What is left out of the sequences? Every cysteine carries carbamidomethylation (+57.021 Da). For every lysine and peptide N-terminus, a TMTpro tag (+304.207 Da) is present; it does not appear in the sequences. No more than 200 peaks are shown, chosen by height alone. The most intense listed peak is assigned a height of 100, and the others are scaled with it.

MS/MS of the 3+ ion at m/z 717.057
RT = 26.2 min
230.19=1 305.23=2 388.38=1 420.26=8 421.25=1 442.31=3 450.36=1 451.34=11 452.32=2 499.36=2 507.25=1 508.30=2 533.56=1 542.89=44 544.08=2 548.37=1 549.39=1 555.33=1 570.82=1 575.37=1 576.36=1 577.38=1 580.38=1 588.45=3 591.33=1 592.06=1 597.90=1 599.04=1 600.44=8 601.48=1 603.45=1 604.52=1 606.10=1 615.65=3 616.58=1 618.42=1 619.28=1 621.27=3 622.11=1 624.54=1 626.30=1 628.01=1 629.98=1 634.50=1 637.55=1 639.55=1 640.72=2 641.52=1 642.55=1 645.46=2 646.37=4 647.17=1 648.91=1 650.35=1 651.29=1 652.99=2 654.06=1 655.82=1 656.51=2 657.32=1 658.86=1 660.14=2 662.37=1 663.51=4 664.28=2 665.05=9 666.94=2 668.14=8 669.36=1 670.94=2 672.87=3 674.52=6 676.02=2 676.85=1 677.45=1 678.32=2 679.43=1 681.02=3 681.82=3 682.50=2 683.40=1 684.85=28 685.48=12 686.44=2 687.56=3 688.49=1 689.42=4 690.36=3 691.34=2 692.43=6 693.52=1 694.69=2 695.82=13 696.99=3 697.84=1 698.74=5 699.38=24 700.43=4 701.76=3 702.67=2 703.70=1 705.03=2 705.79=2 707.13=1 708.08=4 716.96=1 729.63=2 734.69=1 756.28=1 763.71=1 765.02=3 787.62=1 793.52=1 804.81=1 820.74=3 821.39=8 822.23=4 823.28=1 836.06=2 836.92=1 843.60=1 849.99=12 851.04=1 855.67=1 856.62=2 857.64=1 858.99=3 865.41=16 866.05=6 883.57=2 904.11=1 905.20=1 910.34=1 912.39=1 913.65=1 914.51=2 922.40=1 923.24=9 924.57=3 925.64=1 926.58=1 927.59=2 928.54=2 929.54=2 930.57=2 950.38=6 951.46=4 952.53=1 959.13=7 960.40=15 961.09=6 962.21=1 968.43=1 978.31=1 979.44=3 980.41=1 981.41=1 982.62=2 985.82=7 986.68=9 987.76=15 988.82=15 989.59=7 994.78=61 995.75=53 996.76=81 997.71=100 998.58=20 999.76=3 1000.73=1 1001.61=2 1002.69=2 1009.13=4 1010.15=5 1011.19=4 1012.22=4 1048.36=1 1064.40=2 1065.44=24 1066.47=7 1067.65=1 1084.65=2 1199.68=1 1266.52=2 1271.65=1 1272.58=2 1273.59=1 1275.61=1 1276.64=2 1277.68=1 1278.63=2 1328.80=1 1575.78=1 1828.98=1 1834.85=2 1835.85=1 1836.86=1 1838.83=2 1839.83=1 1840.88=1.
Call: DSNAEEDSNKK - 0.99
Modifications: only the fixed ones
Calculated mass: 2148.1480 Da
Intensity explained: 32%
Backbone bonds with an ion: 9 of 10
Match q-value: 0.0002
Protein's organism: Homo sapiens
Precursor neutral mass: 2148.149 Da
Order not fixed by the main ion series: S2-N3
Labelled peaks:
ion	m/z
y3	997.71
y4^2	542.89
b7	1065.44
y3 iso1	998.58
y10^2	865.41
b10^2	849.99
y1	451.34
y6^2	665.05
y5^2	600.44
b1	420.26
b5	821.39
b7 iso1	1066.47
b6	950.38
b4	692.43
b6 iso1	951.46
b5 iso1	822.23
b3	621.27
y8^2	765.02
y2^2	442.31
y4	1084.65
y3^2	499.36
y1 iso1	452.32
b4 iso1	693.52
b3 iso1	622.11
b1 iso1	421.25

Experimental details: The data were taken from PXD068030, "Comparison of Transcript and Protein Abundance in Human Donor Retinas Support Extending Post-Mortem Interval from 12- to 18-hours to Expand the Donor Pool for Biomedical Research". The sample originates from Homo sapiens. Sample conditions: material: retina (macular punch inferior to fovea); mixed in multiplex: post-mortem interval 12 h and 18 h, 7 donors; fraction: high pH fraction 21% acetonitrile. Proteins were cut into peptides with trypsin. Fragmentation: CID; instrument: Orbitrap Eclipse. Fragment m/z values are accurate only to about 0.5.